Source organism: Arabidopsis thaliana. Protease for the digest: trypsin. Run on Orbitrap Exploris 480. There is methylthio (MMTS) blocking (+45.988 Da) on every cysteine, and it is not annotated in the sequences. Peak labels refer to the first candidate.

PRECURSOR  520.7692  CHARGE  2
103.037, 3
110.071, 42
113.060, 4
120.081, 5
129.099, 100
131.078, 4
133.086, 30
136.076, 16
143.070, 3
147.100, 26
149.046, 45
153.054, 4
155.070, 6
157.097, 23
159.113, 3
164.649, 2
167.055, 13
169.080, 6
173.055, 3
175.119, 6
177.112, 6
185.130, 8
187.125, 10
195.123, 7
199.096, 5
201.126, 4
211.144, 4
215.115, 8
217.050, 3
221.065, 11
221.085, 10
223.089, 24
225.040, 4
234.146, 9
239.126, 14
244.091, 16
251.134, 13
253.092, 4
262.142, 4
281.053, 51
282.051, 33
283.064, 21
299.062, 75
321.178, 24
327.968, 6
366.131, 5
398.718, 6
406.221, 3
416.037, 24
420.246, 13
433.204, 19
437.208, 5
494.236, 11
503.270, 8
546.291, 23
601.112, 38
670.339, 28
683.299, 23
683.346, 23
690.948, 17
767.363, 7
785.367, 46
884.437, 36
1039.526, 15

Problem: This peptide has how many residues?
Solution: Residues: 10.

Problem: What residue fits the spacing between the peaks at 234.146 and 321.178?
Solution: Gap of 87.032 observed, consistent with residue mass 87.032 for serine (S).

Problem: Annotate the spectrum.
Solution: y2 234.146, y3 321.178, y4 420.246, y6 670.339, y7 785.367, y8 884.437, b2 157.097, y7-H2O 767.363, imm Y 136.076

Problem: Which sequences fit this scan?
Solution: {"GVVDSYVSSK": "90%"}

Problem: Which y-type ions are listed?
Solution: y2, y3, y4, y6, y7 and y8.

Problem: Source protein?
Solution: Tudor/PWWP/MBT superfamily protein (AXX17_At5g10620, A0A178UB98), residues 55 to 64 (shared; other genes: 3).